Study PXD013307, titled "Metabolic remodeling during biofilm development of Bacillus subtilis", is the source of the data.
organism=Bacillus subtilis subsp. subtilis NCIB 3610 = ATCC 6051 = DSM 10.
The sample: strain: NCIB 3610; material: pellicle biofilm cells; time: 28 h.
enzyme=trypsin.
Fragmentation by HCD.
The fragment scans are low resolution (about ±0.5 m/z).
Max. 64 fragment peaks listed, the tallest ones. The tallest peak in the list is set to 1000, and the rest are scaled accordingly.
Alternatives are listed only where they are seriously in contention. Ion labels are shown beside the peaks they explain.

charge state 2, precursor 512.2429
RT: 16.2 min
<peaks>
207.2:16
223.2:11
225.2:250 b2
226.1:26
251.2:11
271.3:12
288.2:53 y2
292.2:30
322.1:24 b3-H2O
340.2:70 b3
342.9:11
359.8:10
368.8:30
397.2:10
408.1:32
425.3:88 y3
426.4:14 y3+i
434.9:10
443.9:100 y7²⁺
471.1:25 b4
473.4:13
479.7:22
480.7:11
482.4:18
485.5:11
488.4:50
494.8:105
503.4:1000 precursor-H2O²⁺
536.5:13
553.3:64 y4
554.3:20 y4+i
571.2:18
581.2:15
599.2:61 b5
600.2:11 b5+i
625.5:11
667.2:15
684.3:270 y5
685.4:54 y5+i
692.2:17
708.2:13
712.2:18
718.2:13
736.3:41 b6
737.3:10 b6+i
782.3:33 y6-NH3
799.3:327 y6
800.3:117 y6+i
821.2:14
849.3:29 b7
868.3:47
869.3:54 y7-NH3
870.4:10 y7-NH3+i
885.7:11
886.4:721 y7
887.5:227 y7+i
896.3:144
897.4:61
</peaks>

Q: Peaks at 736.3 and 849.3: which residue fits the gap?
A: With a residue mass of 113.1, leucine or isoleucine (L/I) matches the gap of 113.0.

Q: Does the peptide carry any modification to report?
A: No, none to report.

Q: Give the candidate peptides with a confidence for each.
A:
1) HSDMQHIR [very strong, 99%]

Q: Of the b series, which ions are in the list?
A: b2, b3, b4, b5, b6 and b7.

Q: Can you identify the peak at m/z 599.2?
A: The ion at m/z 599.2 is b5, corresponding to the first 5 residues (HSDMQ), charge 1+.

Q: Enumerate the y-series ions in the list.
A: y2, y3, y4, y5, y6 and y7.